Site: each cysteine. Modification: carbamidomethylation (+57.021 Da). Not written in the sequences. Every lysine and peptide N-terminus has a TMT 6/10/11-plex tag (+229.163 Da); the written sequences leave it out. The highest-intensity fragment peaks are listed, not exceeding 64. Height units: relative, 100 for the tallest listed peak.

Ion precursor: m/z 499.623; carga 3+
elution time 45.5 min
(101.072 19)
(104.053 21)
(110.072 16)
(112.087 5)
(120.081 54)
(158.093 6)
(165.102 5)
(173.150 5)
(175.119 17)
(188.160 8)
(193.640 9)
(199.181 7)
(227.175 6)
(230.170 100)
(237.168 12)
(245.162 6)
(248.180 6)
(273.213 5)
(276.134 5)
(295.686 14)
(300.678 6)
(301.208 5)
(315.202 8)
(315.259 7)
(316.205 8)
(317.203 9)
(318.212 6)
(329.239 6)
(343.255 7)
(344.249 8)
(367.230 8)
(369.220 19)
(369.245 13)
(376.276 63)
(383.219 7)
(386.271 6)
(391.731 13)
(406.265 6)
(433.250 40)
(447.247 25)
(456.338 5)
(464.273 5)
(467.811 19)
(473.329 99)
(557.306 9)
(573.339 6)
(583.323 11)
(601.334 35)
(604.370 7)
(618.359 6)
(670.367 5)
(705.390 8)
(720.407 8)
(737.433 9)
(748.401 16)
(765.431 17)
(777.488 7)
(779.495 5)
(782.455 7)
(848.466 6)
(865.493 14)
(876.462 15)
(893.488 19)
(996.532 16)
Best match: RMTFQMPK (99%)
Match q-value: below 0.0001
Precursor neutral mass: 1495.847 Da
Marked peaks:
376.276	y1
473.329	y2
237.168	y2++
604.370	y3
386.271	b1
193.640	b1++
618.359	b3
765.431	b4
383.219	b4++
893.488	b5
447.247	b5++
601.334	b3-NH3
300.678	b3-H2O++
748.401	b4-NH3
876.462	b5-NH3
737.433	a4
865.493	a5
276.134	int. FQ
101.072	Q immonium
104.053	M immonium
112.087	R-NH3 immonium
120.081	F immonium
230.170	whole tag

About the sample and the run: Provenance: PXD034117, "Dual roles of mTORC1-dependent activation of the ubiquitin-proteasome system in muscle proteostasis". Taxonomy: Mus musculus. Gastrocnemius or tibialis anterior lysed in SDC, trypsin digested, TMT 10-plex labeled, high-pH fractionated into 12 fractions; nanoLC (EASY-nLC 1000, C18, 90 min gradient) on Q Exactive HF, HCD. Sample details: material: skeletal muscle. The sample was digested using trypsin. The mass spectrometer used for acquisition was Q Exactive HF.